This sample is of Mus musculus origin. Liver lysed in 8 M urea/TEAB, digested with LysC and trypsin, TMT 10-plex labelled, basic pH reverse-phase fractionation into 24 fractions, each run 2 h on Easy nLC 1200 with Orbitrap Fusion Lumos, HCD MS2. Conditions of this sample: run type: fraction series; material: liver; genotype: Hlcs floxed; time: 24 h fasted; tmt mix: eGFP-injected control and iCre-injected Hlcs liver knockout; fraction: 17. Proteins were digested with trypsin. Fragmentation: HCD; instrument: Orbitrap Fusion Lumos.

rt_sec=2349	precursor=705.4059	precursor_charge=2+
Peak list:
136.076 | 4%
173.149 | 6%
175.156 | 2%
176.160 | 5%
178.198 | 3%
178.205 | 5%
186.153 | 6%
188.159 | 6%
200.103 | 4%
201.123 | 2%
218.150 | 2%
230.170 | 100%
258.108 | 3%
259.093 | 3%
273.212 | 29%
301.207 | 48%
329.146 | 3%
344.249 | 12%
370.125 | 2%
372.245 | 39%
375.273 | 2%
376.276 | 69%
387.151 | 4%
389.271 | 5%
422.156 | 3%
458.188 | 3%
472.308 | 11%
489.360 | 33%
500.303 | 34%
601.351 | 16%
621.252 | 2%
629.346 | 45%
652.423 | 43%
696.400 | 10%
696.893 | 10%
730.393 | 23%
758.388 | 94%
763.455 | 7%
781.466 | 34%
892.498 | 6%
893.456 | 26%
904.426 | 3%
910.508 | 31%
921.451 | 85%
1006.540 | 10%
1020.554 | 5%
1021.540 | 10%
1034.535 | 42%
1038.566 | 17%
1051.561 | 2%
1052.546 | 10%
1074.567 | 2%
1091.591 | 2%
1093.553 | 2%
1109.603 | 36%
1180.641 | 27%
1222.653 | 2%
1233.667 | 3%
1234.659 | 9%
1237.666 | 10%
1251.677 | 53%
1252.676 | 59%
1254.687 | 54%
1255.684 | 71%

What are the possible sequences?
{"(+229.16)-AAQEEYIK(+229.16)": "99%"}

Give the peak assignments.
136.076 is imm. Y, 200.103 is int(AQ), 230.170 is cleaved tag, 258.108 is int(QE), 259.093 is int(EE), 273.212 is a1, 301.207 is b1, 329.146 is int(AQE), 344.249 is a2, 372.245 is b2, 376.276 is y1, 387.151 is int(QEE), 422.156 is int(EEY), 458.188 is int(AQEE), 472.308 is a3, 489.360 is y2, 500.303 is b3, 601.351 is a4, 629.346 is b4, 652.423 is y3, 696.400 is precursor-H2O^2, 696.893 is precursor-NH3^2, 730.393 is a5, 758.388 is b5, 763.455 is y4-H2O, 781.466 is y4, 892.498 is y5-H2O, 893.456 is a6, 904.426 is b6-NH3, 910.508 is y5, 921.451 is b6, 1006.540 is a7, 1020.554 is y6-H2O, 1021.540 is y6-NH3, 1034.535 is b7, 1038.566 is y6, 1091.591 is y7-H2O, 1109.603 is y7

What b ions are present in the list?
b1, b2, b3, b4, b5, b6 and b7.